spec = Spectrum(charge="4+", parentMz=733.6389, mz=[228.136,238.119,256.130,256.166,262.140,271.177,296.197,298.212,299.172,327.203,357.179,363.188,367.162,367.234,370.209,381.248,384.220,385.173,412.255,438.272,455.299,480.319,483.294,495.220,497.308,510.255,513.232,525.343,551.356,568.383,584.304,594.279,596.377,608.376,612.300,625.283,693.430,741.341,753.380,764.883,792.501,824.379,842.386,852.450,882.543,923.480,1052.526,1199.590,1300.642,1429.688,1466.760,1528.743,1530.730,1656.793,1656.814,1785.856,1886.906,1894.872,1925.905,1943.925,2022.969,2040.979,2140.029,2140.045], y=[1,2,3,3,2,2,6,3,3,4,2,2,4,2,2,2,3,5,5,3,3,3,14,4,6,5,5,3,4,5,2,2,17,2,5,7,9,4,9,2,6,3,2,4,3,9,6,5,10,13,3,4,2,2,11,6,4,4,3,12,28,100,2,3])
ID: LAIAAGVPVVPGTEGAVETFEAVKDFTDK (prob. 0.99)
PTMs: none
Formula: C133H211N31O43
Monoisotopic mass: 2930.5277 Da
Precursor error: -0.4 ppm
Share of listed intensity explained: 79%
Bond coverage: 22 of 28
From protein: Pyruvate carboxylase (SMACR_05967, A0A8S8ZUM7)
Residues: 145-173
Residues whose order the peaks leave open: L1-I3, A4-G6, G15-A16, D28-K29
Fragment matches:
mz,ion
228.136,AGV internal
238.119,PGT-H2O internal
256.130,PGT internal
256.166,AIA internal
262.140,y2
296.197,VPV internal
298.212,b3
299.172,AAGV internal
327.203,AIAA internal
357.179,EGAV internal
363.188,y3
385.173,PGTE internal
497.308,b6
510.255,y4
513.232,PGTEGA internal
568.383,a7
596.377,b7
625.283,y5
693.430,b8
753.380,y6
764.883,y13++
792.501,b9
852.450,y7
923.480,y8
1052.526,y9
1199.590,y10
1300.642,y11
1429.688,y12
1528.743,y13
1656.814,y15
1785.856,y16
1886.906,y17
1925.905,y18-H2O
1943.925,y18
2022.969,y19-H2O
2040.979,y19
2140.045,y20

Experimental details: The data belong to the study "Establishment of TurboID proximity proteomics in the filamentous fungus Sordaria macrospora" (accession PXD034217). The sample material stems from Sordaria macrospora. The study establishes TurboID-based proximity labeling (BioID) in the filamentous fungus Sordaria macrospora, using the STRIPAK complex interactor SCI1 as bait. Four biological replicates of a deletion strain complemented with SCI1-TurboID and four of a control strain expressing free TurboID were biotin-boosted, and biotinylated proteins were affinity-enriched and quantified label-free. Experimental condition: material: mycelium; medium: Sordaria Westergaard's medium with 50 nM biotin and 40 mg/L arginine; time: 4 days growth; treatment: biotin boost 10 µM, 30 min; extract: biotin affinity purification (Strep-Tactin). The peptides come from proteins digested with trypsin. The data come from Q Exactive HF. Where isotope peaks gave a fragment's charge, it was converted to its singly charged m/z.